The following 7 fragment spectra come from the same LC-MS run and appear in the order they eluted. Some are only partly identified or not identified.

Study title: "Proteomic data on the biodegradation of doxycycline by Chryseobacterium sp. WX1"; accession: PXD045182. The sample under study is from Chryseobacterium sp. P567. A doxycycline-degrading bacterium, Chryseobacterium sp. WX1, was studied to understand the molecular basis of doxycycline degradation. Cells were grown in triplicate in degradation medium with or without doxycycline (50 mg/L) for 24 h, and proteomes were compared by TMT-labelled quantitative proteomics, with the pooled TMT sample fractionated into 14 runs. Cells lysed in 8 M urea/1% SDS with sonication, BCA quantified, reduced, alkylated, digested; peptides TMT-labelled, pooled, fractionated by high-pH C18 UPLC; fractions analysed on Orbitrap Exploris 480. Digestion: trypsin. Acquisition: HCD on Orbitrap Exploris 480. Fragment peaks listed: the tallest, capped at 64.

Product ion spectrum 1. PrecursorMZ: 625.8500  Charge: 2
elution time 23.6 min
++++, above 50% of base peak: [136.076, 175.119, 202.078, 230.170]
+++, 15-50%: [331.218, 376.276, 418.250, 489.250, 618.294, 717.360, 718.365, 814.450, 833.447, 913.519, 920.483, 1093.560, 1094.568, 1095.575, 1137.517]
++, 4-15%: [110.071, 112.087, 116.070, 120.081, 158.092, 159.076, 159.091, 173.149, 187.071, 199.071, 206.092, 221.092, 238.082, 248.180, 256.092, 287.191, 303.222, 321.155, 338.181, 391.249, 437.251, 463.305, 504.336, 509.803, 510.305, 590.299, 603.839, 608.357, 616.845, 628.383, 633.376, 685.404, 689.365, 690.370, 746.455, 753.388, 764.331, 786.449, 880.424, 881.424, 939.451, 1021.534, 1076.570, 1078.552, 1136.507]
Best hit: [TMT6plex]-TSPIGEVYR 0.99
Annotation: 175.119 (y(1)), 338.181 (y(2)), 437.251 (y(3)), 833.447 (y(7)), 920.483 (y(8)), 331.218 (b(1)), 418.250 (b(2)), 628.383 (b(4)), 685.404 (b(5)), 814.450 (b(6)), 913.519 (b(7)), 158.092 (y(1)-NH3), 321.155 (y(2)-NH3), 303.222 (a(1)), 616.845 (prec-H2O²⁺), 112.087 (immonium R-NH3), 136.076 (immonium Y), 230.170 (intact tag)

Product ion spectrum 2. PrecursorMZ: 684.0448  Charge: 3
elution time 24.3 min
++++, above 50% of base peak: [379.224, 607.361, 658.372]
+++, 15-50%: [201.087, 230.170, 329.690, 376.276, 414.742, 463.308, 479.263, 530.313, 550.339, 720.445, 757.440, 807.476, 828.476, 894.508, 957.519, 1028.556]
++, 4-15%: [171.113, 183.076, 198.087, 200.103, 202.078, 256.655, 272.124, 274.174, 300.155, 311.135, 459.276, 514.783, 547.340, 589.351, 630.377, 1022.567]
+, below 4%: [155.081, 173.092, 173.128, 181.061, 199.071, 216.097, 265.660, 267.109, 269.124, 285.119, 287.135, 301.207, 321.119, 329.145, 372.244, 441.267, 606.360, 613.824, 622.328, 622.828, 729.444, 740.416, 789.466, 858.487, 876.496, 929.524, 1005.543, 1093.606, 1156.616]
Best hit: [TMT6plex]-AASAQVAQ[Deamidated]AQSSLGSSK[TMT6plex] 0.99
Annotation: 376.276 (y(1)), 463.308 (y(2)), 550.339 (y(3)), 607.361 (y(4)), 720.445 (y(5)), 807.476 (y(6)), 894.508 (y(7)), 1022.567 (y(8)), 1093.606 (y(9)), 301.207 (b(1)), 372.244 (b(2)), 459.276 (b(3)), 530.313 (b(4)), 658.372 (b(5)), 757.440 (b(6)), 828.476 (b(7)), 957.519 (b(8)), 1028.556 (b(9)), 1156.616 (b(10)), 589.351 (y(4)-H2O), 789.466 (y(6)-H2O), 876.496 (y(7)-H2O), 1005.543 (y(8)-NH3), 441.267 (b(3)-H2O), 740.416 (b(6)-NH3), 630.377 (a(5)), 729.444 (a(6)), 929.524 (a(8)), 171.113 (int(VA)), 173.092 (int(AQ[Deamidated]-CO)), 198.087 (int(QS-H2O)), 200.103 (int(AQ)), 201.087 (int(AQ[Deamidated])), 216.097 (int(QS)), 269.124 (int(SAQ-H2O)), 272.124 (int(AQ[Deamidated]A)), 287.135 (int(SAQ)), 300.155 (int(VAQ[Deamidated])), 329.145 (int(Q[Deamidated]AQ)), 230.170 (intact tag)

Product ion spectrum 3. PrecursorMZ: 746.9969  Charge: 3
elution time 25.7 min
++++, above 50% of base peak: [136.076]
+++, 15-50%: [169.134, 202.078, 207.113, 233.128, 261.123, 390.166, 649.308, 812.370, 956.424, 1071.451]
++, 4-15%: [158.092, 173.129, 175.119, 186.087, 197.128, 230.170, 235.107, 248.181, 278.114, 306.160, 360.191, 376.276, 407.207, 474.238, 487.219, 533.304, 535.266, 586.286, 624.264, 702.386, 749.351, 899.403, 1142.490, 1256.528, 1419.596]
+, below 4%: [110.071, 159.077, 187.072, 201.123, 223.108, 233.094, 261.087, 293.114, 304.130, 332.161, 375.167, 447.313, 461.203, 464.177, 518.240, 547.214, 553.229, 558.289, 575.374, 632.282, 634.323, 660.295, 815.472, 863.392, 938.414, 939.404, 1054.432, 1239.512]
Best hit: YAPYEPVYNADGSYNQTMR 0.99
Annotation: 175.119 (y(1)), 306.160 (y(2)), 407.207 (y(3)), 535.266 (y(4)), 649.308 (y(5)), 812.370 (y(6)), 899.403 (y(7)), 956.424 (y(8)), 1071.451 (y(9)), 1142.490 (y(10)), 1256.528 (y(11)), 1419.596 (y(12)), 235.107 (b(2)), 332.161 (b(3)), 624.264 (b(5)), 158.092 (y(1)-NH3), 518.240 (y(4)-NH3), 632.282 (y(5)-NH3), 938.414 (y(8)-H2O), 939.404 (y(8)-NH3), 1054.432 (y(9)-NH3), 1239.512 (y(11)-NH3), 207.113 (a(2)), 159.077 (int(AD-CO)), 169.134 (int(PV-CO)), 186.087 (int(NA)), 187.072 (int(AD)), 197.128 (int(PV)), 233.094 (int(TM)), 233.128 (int(PY-CO)), 261.123 (int(PY)), 278.114 (int(YN)), 293.114 (int(YE)), 360.191 (int(PVY)), 390.166 (int(PYE)), 461.203 (int(APYE)), 464.177 (int(YNAD)), 487.219 (int(PYEP)), 586.286 (int(PYEPV)), 660.295 (int(PVYNAD)), 749.351 (int(PYEPVY)), 136.076 (immonium Y)

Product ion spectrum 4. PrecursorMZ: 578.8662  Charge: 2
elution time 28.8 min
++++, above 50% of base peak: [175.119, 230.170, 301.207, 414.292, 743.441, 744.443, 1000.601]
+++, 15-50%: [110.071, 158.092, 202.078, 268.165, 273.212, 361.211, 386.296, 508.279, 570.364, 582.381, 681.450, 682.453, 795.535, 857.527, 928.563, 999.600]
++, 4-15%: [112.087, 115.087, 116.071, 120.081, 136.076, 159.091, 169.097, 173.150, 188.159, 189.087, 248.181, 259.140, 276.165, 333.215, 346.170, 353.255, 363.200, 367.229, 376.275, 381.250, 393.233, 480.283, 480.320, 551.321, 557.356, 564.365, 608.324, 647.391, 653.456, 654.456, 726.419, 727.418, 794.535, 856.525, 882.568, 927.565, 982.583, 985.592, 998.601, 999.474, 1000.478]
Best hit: [TMT6plex]-AIPAVISTR 0.99
Annotation: 175.119 (y(1)), 276.165 (y(2)), 363.200 (y(3)), 743.441 (y(7)), 856.525 (y(8)), 301.207 (b(1)), 414.292 (b(2)), 582.381 (b(4)), 681.450 (b(5)), 794.535 (b(6)), 158.092 (y(1)-NH3), 259.140 (y(2)-NH3), 346.170 (y(3)-NH3), 726.419 (y(7)-NH3), 273.212 (a(1)), 386.296 (a(2)), 653.456 (a(5)), 268.165 (int(PAV)), 381.250 (int(IPAV)), 112.087 (immonium R-NH3), 230.170 (intact tag)

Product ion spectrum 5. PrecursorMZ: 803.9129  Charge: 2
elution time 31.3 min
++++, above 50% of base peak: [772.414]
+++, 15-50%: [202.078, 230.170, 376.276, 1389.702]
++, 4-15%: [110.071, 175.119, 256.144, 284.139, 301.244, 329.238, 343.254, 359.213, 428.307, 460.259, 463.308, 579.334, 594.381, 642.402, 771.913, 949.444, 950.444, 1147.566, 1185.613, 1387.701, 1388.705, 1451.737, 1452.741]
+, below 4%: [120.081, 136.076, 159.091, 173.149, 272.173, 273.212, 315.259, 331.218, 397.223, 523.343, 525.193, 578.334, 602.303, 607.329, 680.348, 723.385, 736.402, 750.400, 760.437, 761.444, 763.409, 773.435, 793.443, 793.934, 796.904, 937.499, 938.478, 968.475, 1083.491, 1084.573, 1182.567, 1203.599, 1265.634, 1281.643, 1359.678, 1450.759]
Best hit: [TMT6plex]-ETFGSM[Oxidation]DAFK[TMT6plex] 0.75 or something unlisted 0.25
Annotation: 376.276 (y(1)), 523.343 (y(2)), 594.381 (y(3)), 1147.566 (y(8)), 359.213 (b(1)), 460.259 (b(2)), 607.329 (b(3)), 949.444 (b(7)-CH4SO), 331.218 (a(1)), 579.334 (a(3)), 771.913 (prec-CH4SO²⁺), 120.081 (immonium F), 230.170 (intact tag), 950.444 (b(7)-CH4SO isotope)

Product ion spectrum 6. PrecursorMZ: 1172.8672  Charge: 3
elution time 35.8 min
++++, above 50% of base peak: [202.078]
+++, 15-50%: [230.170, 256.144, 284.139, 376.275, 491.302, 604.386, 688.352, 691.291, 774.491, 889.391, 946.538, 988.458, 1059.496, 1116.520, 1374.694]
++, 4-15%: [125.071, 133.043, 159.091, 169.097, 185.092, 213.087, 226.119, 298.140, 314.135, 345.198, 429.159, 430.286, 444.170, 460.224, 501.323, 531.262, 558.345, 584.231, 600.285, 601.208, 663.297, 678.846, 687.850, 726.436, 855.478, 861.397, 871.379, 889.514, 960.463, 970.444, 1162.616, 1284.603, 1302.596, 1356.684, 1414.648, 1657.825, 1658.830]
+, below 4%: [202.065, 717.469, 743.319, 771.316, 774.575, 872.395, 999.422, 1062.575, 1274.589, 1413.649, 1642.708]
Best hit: [TMT6plex]-DDAC[Carbamidomethyl]PTVAGPAENN[Deamidated]GC[Carbamidomethyl]PWPDTDGDGILDK[TMT6plex] 0.75 or [TMT6plex]-DDAC[Carbamidomethyl]PTVAGPAEN[Deamidated]NGC[Carbamidomethyl]PWPDTDGDGILDK[TMT6plex] 0.10
Annotation (first sequence): 376.275 (y(1)), 491.302 (y(2)), 604.386 (y(3)), 717.469 (y(4)), 774.491 (y(5)), 889.514 (y(6)), 946.538 (y(7)), 1162.616 (y(9)), 1374.694 (y(11)), 687.850 (y(11)²⁺), 1657.825 (y(13)), 345.198 (b(1)), 460.224 (b(2)), 531.262 (b(3)), 691.291 (b(4)), 889.391 (b(6)), 988.458 (b(7)), 1059.496 (b(8)), 1116.520 (b(9)), 1284.603 (b(11)), 1413.649 (b(12)), 1642.708 (b(14)), 1356.684 (y(11)-H2O), 678.846 (y(11)-H2O²⁺), 871.379 (b(6)-H2O), 970.444 (b(7)-H2O), 663.297 (a(4)), 861.397 (a(6)), 960.463 (a(7)), 169.097 (int(PA)), 185.092 (int(PD-CO)), 213.087 (int(PD)), 226.119 (int(AGP)), 256.144 (int(PW-CO)), 284.139 (int(PW)), 298.140 (int(PAE)), 314.135 (int(PDT)), 429.159 (int(PDTD)), 444.170 (int(C[Carbamidomethyl]PW)), 584.231 (int(PAENN[Deamidated]G)), 601.208 (int(PDTDGD)), 133.043 (immonium C(cam)), 159.091 (immonium W), 230.170 (intact tag), 688.352 (y(11)²⁺ isotope), 1658.830 (y(13) isotope)

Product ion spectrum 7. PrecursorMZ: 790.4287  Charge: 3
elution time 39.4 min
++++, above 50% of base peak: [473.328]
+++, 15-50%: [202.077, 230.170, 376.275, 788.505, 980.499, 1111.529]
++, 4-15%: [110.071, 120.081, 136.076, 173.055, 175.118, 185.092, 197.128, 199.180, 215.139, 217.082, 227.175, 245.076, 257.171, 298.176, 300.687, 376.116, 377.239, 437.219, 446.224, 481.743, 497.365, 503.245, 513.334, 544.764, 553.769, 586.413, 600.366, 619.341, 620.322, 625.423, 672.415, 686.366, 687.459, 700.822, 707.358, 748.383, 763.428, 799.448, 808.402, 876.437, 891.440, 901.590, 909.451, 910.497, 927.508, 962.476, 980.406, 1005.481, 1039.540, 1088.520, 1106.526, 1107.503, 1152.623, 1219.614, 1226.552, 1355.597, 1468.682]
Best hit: [TMT6plex]-FNESTTAMN[Deamidated]ELLTTLPK[TMT6plex] 0.98
Annotation: 376.275 (y(1)), 473.328 (y(2)), 586.413 (y(3)), 687.459 (y(4)), 788.505 (y(5)), 901.590 (y(6)), 377.239 (b(1)), 620.322 (b(3)), 707.358 (b(4)), 808.402 (b(5)), 909.451 (b(6)), 1111.529 (b(8)), 1226.552 (b(9)), 1355.597 (b(10)), 1468.682 (b(11)), 891.440 (b(6)-H2O), 962.476 (b(7)-H2O), 197.128 (int(LT-H2O)), 199.180 (int(LL-CO)), 215.139 (int(LT)), 217.082 (int(ES)), 227.175 (int(LL)), 245.076 (int(N[Deamidated]E)), 376.116 (int(MN[Deamidated]E)), 120.081 (immonium F), 230.170 (intact tag)